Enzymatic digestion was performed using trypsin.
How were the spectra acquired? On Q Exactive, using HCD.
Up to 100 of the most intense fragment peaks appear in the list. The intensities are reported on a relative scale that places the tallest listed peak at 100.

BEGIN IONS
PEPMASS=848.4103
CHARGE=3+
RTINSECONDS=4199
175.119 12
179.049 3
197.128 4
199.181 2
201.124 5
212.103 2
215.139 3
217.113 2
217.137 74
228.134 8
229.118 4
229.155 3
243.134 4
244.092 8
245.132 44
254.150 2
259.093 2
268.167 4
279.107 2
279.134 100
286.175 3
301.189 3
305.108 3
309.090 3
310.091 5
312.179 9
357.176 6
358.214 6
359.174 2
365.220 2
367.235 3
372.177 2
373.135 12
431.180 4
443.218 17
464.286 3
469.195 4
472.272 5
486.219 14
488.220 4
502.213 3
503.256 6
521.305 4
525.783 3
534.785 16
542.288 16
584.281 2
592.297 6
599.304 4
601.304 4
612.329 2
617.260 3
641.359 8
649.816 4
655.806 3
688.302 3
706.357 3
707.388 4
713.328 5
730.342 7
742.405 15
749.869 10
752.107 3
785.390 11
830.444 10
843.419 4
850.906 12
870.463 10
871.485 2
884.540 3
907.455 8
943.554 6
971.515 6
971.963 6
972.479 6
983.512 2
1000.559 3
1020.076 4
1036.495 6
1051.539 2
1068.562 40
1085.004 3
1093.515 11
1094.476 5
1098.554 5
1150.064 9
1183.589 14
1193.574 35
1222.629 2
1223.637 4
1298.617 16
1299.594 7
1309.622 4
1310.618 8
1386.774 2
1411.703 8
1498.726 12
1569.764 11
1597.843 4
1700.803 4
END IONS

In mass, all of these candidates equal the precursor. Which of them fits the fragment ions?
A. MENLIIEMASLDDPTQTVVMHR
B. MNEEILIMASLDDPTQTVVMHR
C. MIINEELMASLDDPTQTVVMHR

Option C. Matched b and y ion counts: 26 for A, 26 for B and 32 for C.

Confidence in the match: high
Marked peaks: y1+ = 175.119; int SL = 201.124; int EL-CO = 215.139; a2+ = 217.137; int IN = 228.134; int LD = 229.118; int EL = 243.134; int NE = 244.092; b2+ = 245.132; int EE = 259.093; y2+ = 312.179; int INE = 357.176; b3+ = 358.214; int EEL = 372.177; int NEE = 373.135; int SLDD = 431.180; y3+ = 443.218; int INEE = 486.219; y9-H2O++ = 525.783; y9++ = 534.785; y4+ = 542.288; b5-NH3+ = 584.281; y10++ = 592.297; b5+ = 601.304; y5+ = 641.359; y11++ = 649.816; y12++ = 706.357; b6-NH3+ = 713.328; b6+ = 730.342; y6+ = 742.405; y13++ = 749.869; y14++ = 785.390; b7+ = 843.419; y15++ = 850.906; y7+ = 870.463; y16++ = 907.455; y8+ = 971.515; y17++ = 971.963; y18++ = 1036.495; y9-NH3+ = 1051.539; y9+ = 1068.562; y19-NH3++ = 1085.004; y19++ = 1093.515; y20++ = 1150.064; y10+ = 1183.589; y11+ = 1298.617; y12+ = 1411.703; y13+ = 1498.726; y14+ = 1569.764; y15+ = 1700.803